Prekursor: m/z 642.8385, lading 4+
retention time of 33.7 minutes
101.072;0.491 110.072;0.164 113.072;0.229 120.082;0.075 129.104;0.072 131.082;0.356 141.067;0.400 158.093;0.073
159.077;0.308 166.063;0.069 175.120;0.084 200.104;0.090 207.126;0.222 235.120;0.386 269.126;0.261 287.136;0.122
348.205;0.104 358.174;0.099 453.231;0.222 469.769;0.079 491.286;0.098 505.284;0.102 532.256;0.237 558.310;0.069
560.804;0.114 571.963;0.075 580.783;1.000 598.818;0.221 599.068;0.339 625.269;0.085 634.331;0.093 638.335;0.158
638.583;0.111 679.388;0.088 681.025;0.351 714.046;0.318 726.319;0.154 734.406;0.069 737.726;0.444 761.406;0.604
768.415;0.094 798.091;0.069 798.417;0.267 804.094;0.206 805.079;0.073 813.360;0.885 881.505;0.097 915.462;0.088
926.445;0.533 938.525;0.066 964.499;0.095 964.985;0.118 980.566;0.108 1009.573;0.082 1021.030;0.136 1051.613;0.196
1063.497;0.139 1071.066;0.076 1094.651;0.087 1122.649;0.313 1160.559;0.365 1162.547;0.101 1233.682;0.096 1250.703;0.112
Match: GTQAAVLVDRFHIPHISTGDMFR, 99%
Calculated mass: 2567.3067 Da | Precursor mass error: +7.1 ppm | Cleavages seen: 12 of 22 | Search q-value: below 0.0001 | Protein: Adenylate kinase (adk, A0A8S0WEI5) | Position in protein: 14-36 | Observed mass: 2567.325 Da
Fragment ions:
imm Q: 101.072
imm H: 110.072
imm F: 120.082
a2: 131.082
b2-H2O: 141.067
y1-NH3: 158.093
b2: 159.077
y1: 175.120
internal QA: 200.104
internal PH-CO: 207.126
internal PH: 235.120
b3-H2O: 269.126
b3: 287.136
internal HIP: 348.205
b4: 358.174
y3: 453.231
y9^2+: 532.256
y14^3+: 571.963
y10^2+: 580.783
prec-H2O^4+: 638.335
prec-NH3^4+: 638.583
y17^3+: 681.025
y18^3+: 714.046
y19^3+: 737.726
y20^3+: 761.406
y21^3+: 804.094
y7: 813.360
y8: 926.445
y17^2+: 1021.030
y9: 1063.497
y10: 1160.559

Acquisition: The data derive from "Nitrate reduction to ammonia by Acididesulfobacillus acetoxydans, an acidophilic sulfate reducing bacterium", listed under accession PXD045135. Sample source (organism): Acididesulfobacillus acetoxydans. Sample details: strain: DSM 29876; material: cells; medium: anoxic basal medium with glycerol and yeast extract; time: mid-exponential phase; treatment: nitrate as electron acceptor (20 mM nitrate). The digestion used trypsin. Which instrument and fragmentation? Orbitrap Exploris 480 and HCD.